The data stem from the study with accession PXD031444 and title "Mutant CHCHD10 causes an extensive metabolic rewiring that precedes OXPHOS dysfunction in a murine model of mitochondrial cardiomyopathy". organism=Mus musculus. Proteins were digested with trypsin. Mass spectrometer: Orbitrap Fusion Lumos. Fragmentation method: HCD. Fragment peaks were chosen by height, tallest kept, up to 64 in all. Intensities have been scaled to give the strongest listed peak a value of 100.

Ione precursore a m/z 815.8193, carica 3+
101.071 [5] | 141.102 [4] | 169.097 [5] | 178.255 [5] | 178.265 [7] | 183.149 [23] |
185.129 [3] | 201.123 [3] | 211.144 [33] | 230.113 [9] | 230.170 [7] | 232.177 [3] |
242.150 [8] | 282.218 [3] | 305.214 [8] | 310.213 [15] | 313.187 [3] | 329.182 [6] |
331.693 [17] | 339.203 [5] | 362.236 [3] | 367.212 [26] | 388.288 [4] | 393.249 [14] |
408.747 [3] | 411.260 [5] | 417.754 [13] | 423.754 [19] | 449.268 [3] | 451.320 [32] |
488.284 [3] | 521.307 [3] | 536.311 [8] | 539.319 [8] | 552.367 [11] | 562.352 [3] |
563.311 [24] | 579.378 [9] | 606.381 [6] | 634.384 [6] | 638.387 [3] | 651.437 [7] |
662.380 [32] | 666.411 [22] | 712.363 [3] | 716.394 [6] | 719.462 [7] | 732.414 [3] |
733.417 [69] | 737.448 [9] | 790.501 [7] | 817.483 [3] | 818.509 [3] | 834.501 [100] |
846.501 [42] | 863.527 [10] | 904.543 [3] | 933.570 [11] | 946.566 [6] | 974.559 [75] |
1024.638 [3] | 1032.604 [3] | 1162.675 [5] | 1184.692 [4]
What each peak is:
mz,ion
451.320,y1+
579.378,y2+
666.411,y3+
737.448,y4+
834.501,y5+
417.754,y5++
933.570,y6+
1162.675,y8+
362.236,b1+
449.268,b2+
563.311,b3+
662.380,b4+
733.417,b5+
846.501,b6+
974.559,b7+
1184.692,b9+
562.352,y2-NH3+
408.747,y5-H2O++
716.394,b5-NH3+
634.384,a4+
818.509,a6+
946.566,a7+
141.102,int. PA-CO
169.097,int. PA
183.149,int. PL-CO
185.129,int. AL
201.123,int. VT
211.144,int. PL
230.113,int. TQ
242.150,int. LQ
310.213,int. PLV
313.187,int. ALQ
329.182,int. VTQ
339.203,int. LQP
411.260,int. PLVT
539.319,int. PLVTQ
638.387,int. PLVTQV
101.071,imm Q
305.214,cleaved tag
Assignment: (tmtpro)-GSNVALQPLVTQVPASQK(tmtpro)
Confidence: firm, 99%
Modified residues: a TMTpro tag on the N-terminus and a TMTpro tag on K18 | Molecular formula: C96[13C]14H187N25[15N]4O32 | Calculated monoisotopic mass: 2444.4248 Da | Bonds covered: 15 of 17 | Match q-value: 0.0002 | Protein match: Nascent polypeptide-associated complex subunit alpha, muscle-specific form (Naca, P70670) | Species: Mus musculus | Neutral mass: 2444.436 Da